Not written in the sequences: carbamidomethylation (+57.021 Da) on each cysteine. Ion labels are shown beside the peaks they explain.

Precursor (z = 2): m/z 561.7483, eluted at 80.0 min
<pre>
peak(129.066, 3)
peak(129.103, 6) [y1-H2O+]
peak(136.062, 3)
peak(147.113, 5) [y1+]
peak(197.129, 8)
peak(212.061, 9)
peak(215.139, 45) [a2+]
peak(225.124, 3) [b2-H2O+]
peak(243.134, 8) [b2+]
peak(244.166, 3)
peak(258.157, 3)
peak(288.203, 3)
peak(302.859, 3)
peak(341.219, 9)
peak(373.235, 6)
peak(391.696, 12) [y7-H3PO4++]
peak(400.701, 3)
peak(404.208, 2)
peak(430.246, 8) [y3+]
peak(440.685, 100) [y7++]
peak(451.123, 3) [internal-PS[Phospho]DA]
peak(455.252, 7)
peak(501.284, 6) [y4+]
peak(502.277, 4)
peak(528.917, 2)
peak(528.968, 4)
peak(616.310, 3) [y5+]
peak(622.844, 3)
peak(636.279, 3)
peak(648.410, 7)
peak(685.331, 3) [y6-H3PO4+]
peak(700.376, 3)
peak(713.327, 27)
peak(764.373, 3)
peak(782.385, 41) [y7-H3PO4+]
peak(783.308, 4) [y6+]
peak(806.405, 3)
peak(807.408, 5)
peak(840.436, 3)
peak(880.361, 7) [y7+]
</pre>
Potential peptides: {"EIPS[Phospho]DAPWK": 0.99}
Modified residues: phosphorylation on S4
Formula: C48H72N11O18P
Calculated mass: 1121.4794 Da
Mass error: +2.3 ppm
Intensity explained: 66%
Cleavages seen: 6 of 8
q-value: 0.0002
Source protein: Amine oxidase [flavin-containing] B (MAOB, P27338)
Location: 128-136
Species: Homo sapiens

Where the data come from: The material is from Homo sapiens. Conditions of this sample: material: brain tissue, entorhinal cortex; clinical group: Alzheimer's disease (Braak stage III-IV); extract: Fe(III)-IMAC phosphopeptide enrichment. Digestion enzyme: trypsin. Instrument: Q Exactive HF (fragmentation by HCD).